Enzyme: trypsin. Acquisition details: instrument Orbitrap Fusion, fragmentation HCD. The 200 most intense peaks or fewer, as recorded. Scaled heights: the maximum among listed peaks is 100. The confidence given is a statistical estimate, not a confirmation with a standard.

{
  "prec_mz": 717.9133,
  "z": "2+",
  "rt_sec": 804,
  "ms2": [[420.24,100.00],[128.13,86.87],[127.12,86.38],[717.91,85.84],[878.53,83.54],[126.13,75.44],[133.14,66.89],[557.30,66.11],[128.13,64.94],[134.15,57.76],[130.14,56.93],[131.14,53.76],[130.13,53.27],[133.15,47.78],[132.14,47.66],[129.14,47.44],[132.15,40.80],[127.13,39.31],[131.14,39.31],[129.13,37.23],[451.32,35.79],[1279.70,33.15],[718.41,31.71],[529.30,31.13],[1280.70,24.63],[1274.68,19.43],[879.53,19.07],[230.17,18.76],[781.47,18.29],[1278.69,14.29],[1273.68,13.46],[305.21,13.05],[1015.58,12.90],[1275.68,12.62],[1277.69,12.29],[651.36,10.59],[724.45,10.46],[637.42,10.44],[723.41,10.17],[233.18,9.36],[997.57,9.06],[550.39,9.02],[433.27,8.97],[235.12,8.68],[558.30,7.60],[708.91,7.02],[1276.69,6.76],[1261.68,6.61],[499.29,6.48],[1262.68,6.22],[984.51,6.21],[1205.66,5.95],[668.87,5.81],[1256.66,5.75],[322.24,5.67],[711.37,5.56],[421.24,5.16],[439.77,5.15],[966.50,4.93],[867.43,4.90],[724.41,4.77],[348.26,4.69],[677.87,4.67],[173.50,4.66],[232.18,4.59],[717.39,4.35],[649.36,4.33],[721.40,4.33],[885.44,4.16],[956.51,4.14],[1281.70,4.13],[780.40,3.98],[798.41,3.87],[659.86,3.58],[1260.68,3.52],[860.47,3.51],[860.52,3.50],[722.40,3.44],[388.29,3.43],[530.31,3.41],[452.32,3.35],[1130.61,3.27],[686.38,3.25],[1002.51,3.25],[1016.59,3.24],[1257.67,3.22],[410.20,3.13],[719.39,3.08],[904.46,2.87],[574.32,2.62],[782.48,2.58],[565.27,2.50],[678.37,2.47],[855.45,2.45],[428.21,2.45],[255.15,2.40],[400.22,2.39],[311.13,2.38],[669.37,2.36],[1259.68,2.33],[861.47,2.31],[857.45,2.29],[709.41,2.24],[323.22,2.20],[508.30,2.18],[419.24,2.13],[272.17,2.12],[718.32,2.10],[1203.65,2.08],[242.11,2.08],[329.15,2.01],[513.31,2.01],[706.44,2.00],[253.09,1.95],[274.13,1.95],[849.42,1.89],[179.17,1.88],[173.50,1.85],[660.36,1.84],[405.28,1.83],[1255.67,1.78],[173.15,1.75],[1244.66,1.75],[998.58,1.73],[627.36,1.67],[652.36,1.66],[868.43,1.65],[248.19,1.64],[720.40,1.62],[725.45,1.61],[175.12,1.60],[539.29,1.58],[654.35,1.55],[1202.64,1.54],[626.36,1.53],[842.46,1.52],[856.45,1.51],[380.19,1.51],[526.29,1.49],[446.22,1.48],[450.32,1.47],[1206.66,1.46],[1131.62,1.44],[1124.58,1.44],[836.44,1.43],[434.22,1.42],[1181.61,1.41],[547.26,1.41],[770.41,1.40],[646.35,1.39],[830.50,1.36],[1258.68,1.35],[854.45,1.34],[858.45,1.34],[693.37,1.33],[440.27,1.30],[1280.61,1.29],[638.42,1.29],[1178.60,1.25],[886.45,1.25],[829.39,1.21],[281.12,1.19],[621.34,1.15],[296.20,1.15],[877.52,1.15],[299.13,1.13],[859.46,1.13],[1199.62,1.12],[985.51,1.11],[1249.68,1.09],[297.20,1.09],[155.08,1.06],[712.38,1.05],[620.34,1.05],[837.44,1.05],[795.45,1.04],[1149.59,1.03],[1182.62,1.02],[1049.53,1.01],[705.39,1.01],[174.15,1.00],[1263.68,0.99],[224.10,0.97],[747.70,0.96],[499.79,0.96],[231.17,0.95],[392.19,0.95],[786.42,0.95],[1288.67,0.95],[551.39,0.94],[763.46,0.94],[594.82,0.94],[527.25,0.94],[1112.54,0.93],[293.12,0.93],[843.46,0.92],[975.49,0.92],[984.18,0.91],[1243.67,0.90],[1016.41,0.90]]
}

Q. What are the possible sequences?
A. [TMTpro]-DHPGSSVK[TMTpro] (very high)

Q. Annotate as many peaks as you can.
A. y1 = 451.32 | y2 = 550.39 | y3 = 637.42 | y4 = 724.45 | y5 = 781.47 | y6 = 878.53 | y6 2+ = 439.77 | y7 = 1015.58 | y7 2+ = 508.30 | b1 = 420.24 | b2 = 557.30 | b3 = 654.35 | b4 = 711.37 | b5 = 798.41 | b6 = 885.44 | b7 = 984.51 | y4-H2O = 706.44 | y5-H2O = 763.46 | y6-H2O = 860.52 | y7-H2O = 997.57 | y7-H2O 2+ = 499.29 | b2-H2O = 539.29 | b4-H2O = 693.37 | b5-H2O = 780.40 | b6-H2O = 867.43 | b6-H2O 2+ = 434.22 | b7-H2O = 966.50 | a2 = 529.30 | a3 = 626.36 | a5 = 770.41 | a6 = 857.45 | a7 = 956.51 | p-H2O 2+ = 708.91 | p 2+ = 717.91 | internal PG = 155.08 | internal PGS-H2O = 224.10 | internal HP = 235.12 | internal PGS = 242.11 | internal PGSS = 329.15 | internal PGSSV = 428.21 | cleaved tag = 305.21 | tag reporter = 126.13 | tag reporter = 127.12 | tag reporter = 127.13 | tag reporter = 128.13 | tag reporter = 128.13 | tag reporter = 129.13 | tag reporter = 129.14 | tag reporter = 130.13 | tag reporter = 130.14 | tag reporter = 131.14 | tag reporter = 131.14 | tag reporter = 132.14 | tag reporter = 132.15 | tag reporter = 133.14 | tag reporter = 133.15 | tag reporter = 134.15 | b1 isotope = 421.24 | y6 2+ isotope = 440.27 | y1 isotope = 452.32 | y7-H2O 2+ isotope = 499.79 | a2 isotope = 530.31 | y2 isotope = 551.39 | b2 isotope = 558.30 | y3 isotope = 638.42 | p-H2O 2+ isotope = 709.41 | b4 isotope = 712.38 | p 2+ isotope = 718.41 | y4 isotope = 725.45 | y5 isotope = 782.48 | a6 isotope = 858.45 | a6 2nd isotope = 859.46 | b6-H2O isotope = 868.43 | y6 isotope = 879.53 | b6 isotope = 886.45 | b7 isotope = 985.51 | y7-H2O isotope = 998.58 | y7 isotope = 1016.59

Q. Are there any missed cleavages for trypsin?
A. No missed sites.

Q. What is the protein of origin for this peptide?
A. Sodium channel protein type 2 subunit alpha (Scn2a, P04775), residues 1736 to 1743.